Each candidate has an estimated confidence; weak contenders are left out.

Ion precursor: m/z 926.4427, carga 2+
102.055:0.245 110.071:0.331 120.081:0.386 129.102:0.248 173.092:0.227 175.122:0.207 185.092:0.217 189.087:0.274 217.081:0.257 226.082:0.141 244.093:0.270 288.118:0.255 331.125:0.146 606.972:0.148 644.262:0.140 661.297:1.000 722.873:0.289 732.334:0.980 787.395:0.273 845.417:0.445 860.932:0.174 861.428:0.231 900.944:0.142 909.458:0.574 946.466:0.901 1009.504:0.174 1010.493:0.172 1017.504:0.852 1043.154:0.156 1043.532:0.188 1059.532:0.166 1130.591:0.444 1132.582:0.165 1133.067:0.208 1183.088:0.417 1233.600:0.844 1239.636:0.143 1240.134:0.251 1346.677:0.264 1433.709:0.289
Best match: GETMSLCLATLAPMEER (0.90)
Chemical formula: C76H130N20O27S3
Monoisotopic mass: 1850.8576 Da
Bonds covered: 11 of 16
From protein: Polyribonucleotide nucleotidyltransferase (pnp, B2UNA9)
Residues: 346-362
Marked peaks:
102.055  imm E
173.092  int(AT)
175.122  y1
288.118  b3
644.262  y5-NH3
661.297  y5
732.334  y6
845.417  y7
946.466  y8
1017.504  y9
1130.591  y10
1233.600  y11
1346.677  y12
1433.709  y13

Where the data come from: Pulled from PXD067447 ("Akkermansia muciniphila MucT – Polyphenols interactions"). In terms of species, the sample is from Akkermansia muciniphila ATCC BAA-835. Experimental condition: strain: MucT (ATCC BAA-835); material: cells; medium: basal medium; treatment: vehicle control; time: 12 h. The peptides come from proteins digested with trypsin. Recorded with HCD fragmentation (instrument: Orbitrap Exploris 480).